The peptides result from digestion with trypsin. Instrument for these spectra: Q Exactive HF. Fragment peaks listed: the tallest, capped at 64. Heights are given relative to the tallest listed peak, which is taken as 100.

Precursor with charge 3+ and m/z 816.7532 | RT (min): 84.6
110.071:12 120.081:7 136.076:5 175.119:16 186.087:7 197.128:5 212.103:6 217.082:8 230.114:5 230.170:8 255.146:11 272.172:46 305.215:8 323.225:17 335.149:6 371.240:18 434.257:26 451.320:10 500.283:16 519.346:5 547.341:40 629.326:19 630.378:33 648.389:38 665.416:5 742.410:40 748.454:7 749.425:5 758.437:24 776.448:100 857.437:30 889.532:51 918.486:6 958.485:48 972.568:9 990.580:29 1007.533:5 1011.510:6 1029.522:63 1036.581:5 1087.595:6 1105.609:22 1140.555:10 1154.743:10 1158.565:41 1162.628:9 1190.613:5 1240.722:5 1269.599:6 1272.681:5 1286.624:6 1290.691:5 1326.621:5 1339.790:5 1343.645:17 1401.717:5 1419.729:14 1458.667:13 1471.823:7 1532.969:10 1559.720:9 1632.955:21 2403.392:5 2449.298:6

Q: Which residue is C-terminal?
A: Arginine, R.

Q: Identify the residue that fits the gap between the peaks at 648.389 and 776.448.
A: Difference 128.059, in line with glutamine (Q) (residue mass 128.059).

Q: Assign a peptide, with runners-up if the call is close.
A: (+304.21)-EITQLTDGQEATDLEEVPR - almost certain, 99%

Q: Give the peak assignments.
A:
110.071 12 none
120.081 7 none
136.076 5 none
175.119 16 y(1)
186.087 7 int GQ
197.128 5 int VP
212.103 6 int TQ-18
217.082 8 int TD
230.114 5 int TQ
230.170 8 none
255.146 11 y(2)-17
272.172 46 y(2)
305.215 8 whole tag
323.225 17 none
335.149 6 none
371.240 18 y(3)
434.257 26 b(1)
451.320 10 none
500.283 16 y(4)
519.346 5 a(2)
547.341 40 b(2)
629.326 19 y(5)
630.378 33 b(3)-18
648.389 38 b(3)
665.416 5 none
742.410 40 y(6)
748.454 7 a(4)
749.425 5 none
758.437 24 b(4)-18
776.448 100 b(4)
857.437 30 y(7)
889.532 51 b(5)
918.486 6 none
958.485 48 y(8)
972.568 9 b(6)-18
990.580 29 b(6)
1007.533 5 none
1011.510 6 y(9)-18
1029.522 63 y(9)
1036.581 5 none
1087.595 6 b(7)-18
1105.609 22 b(7)
1140.555 10 y(10)-18
1154.743 10 none
1158.565 41 y(10)
1162.628 9 b(8)
1190.613 5 none
1240.722 5 none
1269.599 6 y(11)-17
1272.681 5 b(9)-18
1286.624 6 y(11)
1290.691 5 b(9)
1326.621 5 y(12)-17
1339.790 5 none
1343.645 17 y(12)
1401.717 5 b(10)-18
1419.729 14 b(10)
1458.667 13 y(13)
1471.823 7 none
1532.969 10 none
1559.720 9 y(14)
1632.955 21 none
2403.392 5 none
2449.298 6 none

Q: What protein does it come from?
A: Coiled-coil domain containing 149 (Ccdc149, A0A8I6ARX4), residues 464 to 482.

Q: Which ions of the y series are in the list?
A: y1, y2, y3, y4, y5, y6, y7, y8, y9, y10, y11, y12, y13 and y14.

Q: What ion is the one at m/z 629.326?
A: The peak at m/z 629.326 comes from y(5), that is, the last 5 residues (EEVPR), charge 1+.